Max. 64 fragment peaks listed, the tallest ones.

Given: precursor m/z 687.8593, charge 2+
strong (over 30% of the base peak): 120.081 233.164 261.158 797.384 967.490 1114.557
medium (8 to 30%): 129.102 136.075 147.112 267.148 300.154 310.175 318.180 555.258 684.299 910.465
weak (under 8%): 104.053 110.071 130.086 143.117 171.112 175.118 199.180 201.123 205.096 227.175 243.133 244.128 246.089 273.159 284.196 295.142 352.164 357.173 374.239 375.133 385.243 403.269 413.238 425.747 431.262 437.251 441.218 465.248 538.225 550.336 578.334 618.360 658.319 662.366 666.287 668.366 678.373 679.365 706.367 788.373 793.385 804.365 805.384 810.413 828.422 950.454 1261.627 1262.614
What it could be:
1) LFFGLIENMYK (0.99)
Modifications: none
Formula: C67H99N13O16S
Calculated mass: 1373.7053 Da
Error: -0.9 ppm
Intensity explained: 86%
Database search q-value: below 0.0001
Source protein: Processing protease (BATR1942_06235, A0ABM5LWW2)
Residues the ladder does not order: none
Labelled peaks: [(147.112, "y1"), (310.175, "y2"), (441.218, "y3"), (555.258, "y4"), (684.299, "y5"), (797.384, "y6"), (910.465, "y7"), (967.490, "y8"), (1114.557, "y9"), (1261.627, "y10"), (261.158, "b2"), (465.248, "b4"), (578.334, "b5"), (129.102, "y1-H2O"), (130.086, "y1-NH3"), (666.287, "y5-H2O"), (950.454, "y8-NH3"), (233.164, "a2"), (437.251, "a4"), (550.336, "a5"), (143.117, "GL-CO internal"), (171.112, "GL internal"), (199.180, "LI-CO internal"), (205.096, "FG internal"), (227.175, "LI internal"), (243.133, "IE internal"), (246.089, "NM internal"), (267.148, "FF-CO internal"), (284.196, "GLI internal"), (295.142, "FF internal"), (318.180, "FGL internal"), (352.164, "FFG internal"), (357.173, "IEN internal"), (375.133, "ENM internal"), (413.238, "GLIE internal"), (431.262, "FGLI internal"), (104.053, "imm M"), (120.081, "imm F"), (136.075, "imm Y")]

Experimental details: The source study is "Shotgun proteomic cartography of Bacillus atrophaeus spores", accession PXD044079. Derived from Bacillus atrophaeus ATCC 9372. The sample: strain: ATCC 9372; material: spores; extract: SDS-PAGE single band, trypsin digest. Peptides were produced with trypsin as the protease. Which instrument? Q Exactive HF.